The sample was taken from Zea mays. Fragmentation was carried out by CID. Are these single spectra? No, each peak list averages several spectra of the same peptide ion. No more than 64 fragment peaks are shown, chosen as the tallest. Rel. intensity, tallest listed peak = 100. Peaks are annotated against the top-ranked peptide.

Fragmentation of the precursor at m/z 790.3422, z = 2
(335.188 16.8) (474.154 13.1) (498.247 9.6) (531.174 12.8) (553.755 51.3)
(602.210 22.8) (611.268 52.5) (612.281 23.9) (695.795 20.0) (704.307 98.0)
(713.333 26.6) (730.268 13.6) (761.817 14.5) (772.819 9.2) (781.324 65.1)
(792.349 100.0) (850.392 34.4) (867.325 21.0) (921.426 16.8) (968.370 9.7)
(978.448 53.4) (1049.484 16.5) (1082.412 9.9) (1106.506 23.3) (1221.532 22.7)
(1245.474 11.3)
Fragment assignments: 335.188 -> y3+ +STK, 498.247 -> y4+ +Y, 713.333 -> y6+ +TN, 850.392 -> y7+ +H, 921.426 -> y8+ +A, 978.448 -> y9+ +G, 1049.484 -> y10+ +A, 1106.506 -> y11+ +G, 553.755 -> y11++, 1221.532 -> y12+ +N(+0.98), 611.268 -> y12++, 704.307 -> y13++ +W, 761.817 -> y14++ +D, 474.154 -> b4+, 531.174 -> b5+ +G, 602.210 -> b6+ +A, 730.268 -> b8+ +GA, 867.325 -> b9+ +H, 968.370 -> b10+ +T, 1082.412 -> b11+ +N, 1245.474 -> b12+ +Y, 695.795 -> y13-NH3++, 781.324 -> precursor-H2O++
Call: GDWN(+0.98)GAGAHTNYSTK
Chance of being right: 99%
Modified residues: deamidation on N4; Elemental formula: C67H94N20O25; Theoretical neutral mass: 1578.6699 Da; Intensity explained: 83%; Order not fixed by the main ion series: S13-K15